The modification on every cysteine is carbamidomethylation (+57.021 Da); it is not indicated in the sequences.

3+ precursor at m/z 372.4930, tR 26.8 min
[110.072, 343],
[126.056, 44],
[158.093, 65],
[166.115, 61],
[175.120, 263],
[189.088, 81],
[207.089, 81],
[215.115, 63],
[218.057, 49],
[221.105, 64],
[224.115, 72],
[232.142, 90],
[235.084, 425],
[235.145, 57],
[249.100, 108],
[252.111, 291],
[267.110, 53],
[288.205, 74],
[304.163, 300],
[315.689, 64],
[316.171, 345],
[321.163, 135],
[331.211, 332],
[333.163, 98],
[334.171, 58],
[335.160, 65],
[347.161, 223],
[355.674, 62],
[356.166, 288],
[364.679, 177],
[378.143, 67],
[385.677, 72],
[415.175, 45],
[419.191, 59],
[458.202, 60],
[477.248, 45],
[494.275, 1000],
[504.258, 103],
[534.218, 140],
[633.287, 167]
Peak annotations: 175.12 (y(1)) | 304.16 (y(2)) | 419.19 (y(3)) | 534.22 (y(4)) | 633.29 (y(5)) | 385.68 (y(6)^2+) | 158.09 (y(1)-NH3) | 189.09 (a(2)) | 110.07 (immonium H)
Best match: SEEHVDDER
Estimated probability: 0.99
Precursor error: +4.0 ppm
Share of listed intensity explained: 24%
Backbone bonds with an ion: 6 of 8
Taxon: Rhizobium etli

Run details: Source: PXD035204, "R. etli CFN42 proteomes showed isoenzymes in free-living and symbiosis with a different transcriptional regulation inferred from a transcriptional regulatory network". Material from Rhizobium etli CFN 42 was analysed. Experimental condition: strain: CFN42; material: bacteroids from root nodules; setting: symbiosis with Phaseolus vulgaris; time: 18 days post-inoculation. Digestion of the proteins employed trypsin. Acquisition: HCD on LTQ.